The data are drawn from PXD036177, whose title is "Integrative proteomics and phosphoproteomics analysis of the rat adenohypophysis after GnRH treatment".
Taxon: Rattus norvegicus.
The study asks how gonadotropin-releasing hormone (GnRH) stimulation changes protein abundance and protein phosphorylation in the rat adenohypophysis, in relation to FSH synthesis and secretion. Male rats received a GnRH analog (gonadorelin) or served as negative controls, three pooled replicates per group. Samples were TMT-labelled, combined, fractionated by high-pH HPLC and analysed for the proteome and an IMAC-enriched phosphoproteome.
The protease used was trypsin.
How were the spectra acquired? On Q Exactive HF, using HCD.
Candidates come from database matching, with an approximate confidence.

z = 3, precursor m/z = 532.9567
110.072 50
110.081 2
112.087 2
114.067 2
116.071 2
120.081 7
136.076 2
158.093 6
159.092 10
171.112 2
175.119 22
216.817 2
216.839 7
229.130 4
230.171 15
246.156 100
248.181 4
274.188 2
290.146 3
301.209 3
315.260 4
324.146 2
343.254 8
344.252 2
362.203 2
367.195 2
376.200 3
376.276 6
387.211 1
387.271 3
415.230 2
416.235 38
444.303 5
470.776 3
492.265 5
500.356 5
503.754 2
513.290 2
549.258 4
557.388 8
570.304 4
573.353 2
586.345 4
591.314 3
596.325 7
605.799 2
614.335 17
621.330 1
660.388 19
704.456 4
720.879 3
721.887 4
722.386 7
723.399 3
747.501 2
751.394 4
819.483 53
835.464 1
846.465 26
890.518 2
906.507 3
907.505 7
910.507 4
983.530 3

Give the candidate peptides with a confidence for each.
[TMT6plex]-ADPTHWC[Carbamidomethyl]LLVR (confidence 0.99)

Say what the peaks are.
110.07	imm(H)
112.09	imm(R-NH3)
158.09	y1-NH3
159.09	imm(W)
175.12	y1
230.17	tag ion
274.19	y2
301.21	b1
324.15	internal HW
367.20	b5-H2O^2+
376.20	b5^2+
387.27	y3
415.23	y6-NH3^2+
416.24	b2
492.27	y7^2+
500.36	y4
513.29	b3
549.26	b7^2+
586.35	a4
591.31	y9^2+
596.33	b4-H2O
605.80	b8^2+
614.34	b4
660.39	y5
723.40	a5
751.39	b5
846.47	y6
983.53	y7
Likely also present: [TMT6plex]-LTIFDAR (2+, m/z 532.82): y2 246.16, b2 444.30, b3 557.39, b4 704.46, y6 722.39, b5 819.48, b6 890.52